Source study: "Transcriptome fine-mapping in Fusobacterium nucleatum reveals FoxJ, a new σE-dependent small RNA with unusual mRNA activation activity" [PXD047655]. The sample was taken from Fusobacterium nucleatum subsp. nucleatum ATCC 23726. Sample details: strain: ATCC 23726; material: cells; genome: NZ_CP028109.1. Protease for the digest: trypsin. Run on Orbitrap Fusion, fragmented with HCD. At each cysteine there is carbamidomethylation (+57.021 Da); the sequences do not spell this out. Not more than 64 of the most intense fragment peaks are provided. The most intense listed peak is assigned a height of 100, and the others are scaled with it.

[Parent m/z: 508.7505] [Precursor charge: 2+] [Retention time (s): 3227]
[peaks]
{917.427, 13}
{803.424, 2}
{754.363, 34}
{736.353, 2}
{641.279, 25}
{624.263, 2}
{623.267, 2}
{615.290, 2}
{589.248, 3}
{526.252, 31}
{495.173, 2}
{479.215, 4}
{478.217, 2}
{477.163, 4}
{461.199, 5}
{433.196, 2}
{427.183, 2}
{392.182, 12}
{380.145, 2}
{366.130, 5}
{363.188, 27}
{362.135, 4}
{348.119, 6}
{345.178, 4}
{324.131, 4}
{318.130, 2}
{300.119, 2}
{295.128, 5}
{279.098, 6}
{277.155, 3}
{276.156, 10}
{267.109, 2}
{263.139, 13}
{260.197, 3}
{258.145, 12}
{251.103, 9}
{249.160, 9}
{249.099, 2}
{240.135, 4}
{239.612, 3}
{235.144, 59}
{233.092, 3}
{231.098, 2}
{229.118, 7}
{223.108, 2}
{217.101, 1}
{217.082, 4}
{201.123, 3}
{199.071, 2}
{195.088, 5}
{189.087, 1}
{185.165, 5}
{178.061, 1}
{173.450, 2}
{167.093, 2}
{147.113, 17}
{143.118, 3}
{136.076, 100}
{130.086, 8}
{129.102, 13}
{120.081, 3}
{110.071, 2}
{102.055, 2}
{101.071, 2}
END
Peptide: VYIDYSEK (prob. 0.99)
Modified residues: none; Theoretical neutral mass: 1015.4862 Da; Error: +0.2 ppm; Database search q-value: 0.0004; From protein: Histidine--tRNA ligase (hisS, Q8RGJ5); Position in protein: 353-360; Organism: Fusobacterium nucleatum; Precursor neutral mass: 1015.486 Da
Fragment assignments:
mz,ion
102.06,E immonium
129.10,y1-H2O
130.09,y1-NH3
136.08,Y immonium
147.11,y1
189.09,internal SE-CO
199.07,internal SE-H2O
201.12,internal ID-CO
217.08,internal SE
223.11,internal YS-CO
229.12,internal ID
233.09,internal YS-H2O
235.14,a2
249.16,internal YI-CO
251.10,internal YS
258.15,y2-H2O
263.14,b2
276.16,y2
277.16,internal YI
279.10,internal DY
345.18,y3-H2O
348.12,internal DYS-H2O
362.14,internal YSE-H2O
363.19,y3
366.13,internal DYS
380.15,internal YSE
392.18,internal YID
479.22,internal IDYS
495.17,internal DYSE
526.25,y4
623.27,y5-H2O
641.28,y5
736.35,y6-H2O
754.36,y6
917.43,y7